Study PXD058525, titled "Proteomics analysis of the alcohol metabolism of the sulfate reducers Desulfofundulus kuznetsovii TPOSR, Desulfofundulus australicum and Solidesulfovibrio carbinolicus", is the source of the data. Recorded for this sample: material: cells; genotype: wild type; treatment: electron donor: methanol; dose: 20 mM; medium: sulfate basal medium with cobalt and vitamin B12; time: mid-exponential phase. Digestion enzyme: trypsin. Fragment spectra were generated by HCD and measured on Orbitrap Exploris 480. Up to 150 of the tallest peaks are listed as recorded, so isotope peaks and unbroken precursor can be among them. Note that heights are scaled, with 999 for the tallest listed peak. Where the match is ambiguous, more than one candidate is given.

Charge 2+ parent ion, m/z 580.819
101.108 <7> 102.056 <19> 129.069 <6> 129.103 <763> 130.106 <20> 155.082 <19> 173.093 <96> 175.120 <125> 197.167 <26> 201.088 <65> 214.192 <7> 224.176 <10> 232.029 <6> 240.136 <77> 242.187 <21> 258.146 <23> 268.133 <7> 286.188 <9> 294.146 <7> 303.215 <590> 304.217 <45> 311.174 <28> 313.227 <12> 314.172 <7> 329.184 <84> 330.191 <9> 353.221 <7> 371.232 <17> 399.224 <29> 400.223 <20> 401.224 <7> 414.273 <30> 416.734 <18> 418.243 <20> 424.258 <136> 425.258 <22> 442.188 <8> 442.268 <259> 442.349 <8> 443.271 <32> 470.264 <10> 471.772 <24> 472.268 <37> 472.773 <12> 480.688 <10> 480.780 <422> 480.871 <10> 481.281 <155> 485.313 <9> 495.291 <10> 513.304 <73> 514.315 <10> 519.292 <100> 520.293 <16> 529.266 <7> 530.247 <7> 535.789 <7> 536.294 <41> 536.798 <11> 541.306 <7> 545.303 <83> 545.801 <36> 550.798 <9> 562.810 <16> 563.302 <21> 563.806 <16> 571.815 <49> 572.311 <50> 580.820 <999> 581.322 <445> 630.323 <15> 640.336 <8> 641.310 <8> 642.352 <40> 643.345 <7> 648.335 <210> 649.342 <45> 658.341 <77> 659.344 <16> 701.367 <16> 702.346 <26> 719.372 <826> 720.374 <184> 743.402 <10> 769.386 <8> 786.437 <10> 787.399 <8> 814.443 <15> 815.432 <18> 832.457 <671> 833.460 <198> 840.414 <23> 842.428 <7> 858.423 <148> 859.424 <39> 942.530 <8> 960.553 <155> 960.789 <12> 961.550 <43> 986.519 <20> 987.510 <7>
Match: AEKLAETDKR (0.99)
Formula: C48H85N15O18
Calculated mass: 1159.6197 Da
Cleavages seen: 9 of 9
Protein match: Heat resistance protein YfdX1 (C3Y92_06055, A0A4P6HIE6)
Protein positions: 227-236
Precursor neutral mass: 1159.623 Da
Ion assignments:
580.820 → parent++
719.372 → y_6
832.457 → y_7
303.215 → y_2
581.322 → parent++ 13C
480.780 → y_8++
442.268 → b_4
648.335 → y_5
833.460 → y_7 13C
720.374 → y_6 13C
481.281 → y_8++ 13C
960.553 → y_8
858.423 → b_8
424.258 → b_4-H2O
175.120 → y_1
519.292 → y_4
173.093 → a_2
329.184 → b_3
545.303 → y_9++
240.136 → int EK-H2O
513.304 → b_5
201.088 → b_2
572.311 → parent-NH3++
571.815 → parent-H2O++
304.217 → y_2 13C
649.342 → y_5 13C
961.550 → y_8 13C
536.294 → y_9-H2O++
642.352 → b_6
859.424 → b_8 13C
472.268 → y_8-NH3++
545.801 → y_9++ 13C
443.271 → b_4 13C
414.273 → a_4
311.174 → b_3-H2O
702.346 → y_6-NH3
471.772 → y_8-H2O++
840.414 → b_8-H2O
258.146 → int EK
425.258 → b_4-H2O 13C
242.187 → int KL
986.519 → b_9
418.243 → y_3
102.056 → imm E
416.734 → y_7++
815.432 → y_7-NH3
371.232 → int EKL
701.367 → y_6-H2O
520.293 → y_4 13C
630.323 → y_5-H2O
814.443 → y_7-H2O
472.773 → y_8-NH3++ 13C
313.227 → int KLA
536.798 → y_9-H2O++ 13C
495.291 → b_5-H2O
743.402 → b_7
286.188 → y_2-NH3
485.313 → a_5
101.108 → imm K
353.221 → int EKL-H2O
314.172 → int LAE
214.192 → int KL-CO